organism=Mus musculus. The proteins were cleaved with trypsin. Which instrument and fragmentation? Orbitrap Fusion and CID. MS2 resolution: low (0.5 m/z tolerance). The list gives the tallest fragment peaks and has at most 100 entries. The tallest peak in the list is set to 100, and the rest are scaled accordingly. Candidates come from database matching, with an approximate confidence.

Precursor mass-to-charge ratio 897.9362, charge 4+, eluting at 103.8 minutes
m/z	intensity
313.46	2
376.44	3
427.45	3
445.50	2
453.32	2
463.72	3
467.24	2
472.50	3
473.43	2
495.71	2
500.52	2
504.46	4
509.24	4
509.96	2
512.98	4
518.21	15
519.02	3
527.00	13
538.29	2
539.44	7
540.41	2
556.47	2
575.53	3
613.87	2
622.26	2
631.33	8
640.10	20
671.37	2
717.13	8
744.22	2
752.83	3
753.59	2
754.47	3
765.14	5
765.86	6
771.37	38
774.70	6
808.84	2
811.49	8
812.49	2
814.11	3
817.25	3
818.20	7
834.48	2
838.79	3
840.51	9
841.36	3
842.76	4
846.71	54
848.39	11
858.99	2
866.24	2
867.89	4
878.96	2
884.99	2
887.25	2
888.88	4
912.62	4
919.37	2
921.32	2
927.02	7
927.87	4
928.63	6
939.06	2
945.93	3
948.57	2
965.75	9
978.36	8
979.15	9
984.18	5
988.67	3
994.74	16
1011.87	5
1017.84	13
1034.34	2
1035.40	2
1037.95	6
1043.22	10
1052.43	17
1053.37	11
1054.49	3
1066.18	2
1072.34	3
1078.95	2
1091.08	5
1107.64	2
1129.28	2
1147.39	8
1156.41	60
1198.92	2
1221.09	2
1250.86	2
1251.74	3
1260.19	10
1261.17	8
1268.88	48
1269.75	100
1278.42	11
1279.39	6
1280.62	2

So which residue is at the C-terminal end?
K = lysine.

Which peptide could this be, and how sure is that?
GFNC[Carbamidomethyl]ESK[TMT6plex]PEPEETC[Carbamidomethyl]FDK[TMT6plex]YTGNTYK[TMT6plex] [99%]

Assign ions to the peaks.
b7(2+) 527.00
y3 or b9(2+) 640.10
y8(2+) 717.13
y4 754.47
y15(3+) 771.37
y5 811.49
y5+i 812.49
b12(2+) 817.25
y17-18(3+) 840.51
y17(3+) 846.71
y10(2+) 848.39
b13(2+) 867.89
y18(3+) 965.75
y19(3+) 994.74
y13(2+) 1043.22
b7 1052.43
b7+i 1053.37
y14(2+) 1107.64
y15-18(2+) or y15-17(2+) 1147.39
y15(2+) 1156.41
y17-18(2+) 1260.19
y17(2+) 1268.88
b9 1278.42
b9+i 1279.39

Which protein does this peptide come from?
Fibronectin (Fn1, P11276), residues 85 to 108.

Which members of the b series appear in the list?
b7, b9, b12 and b13.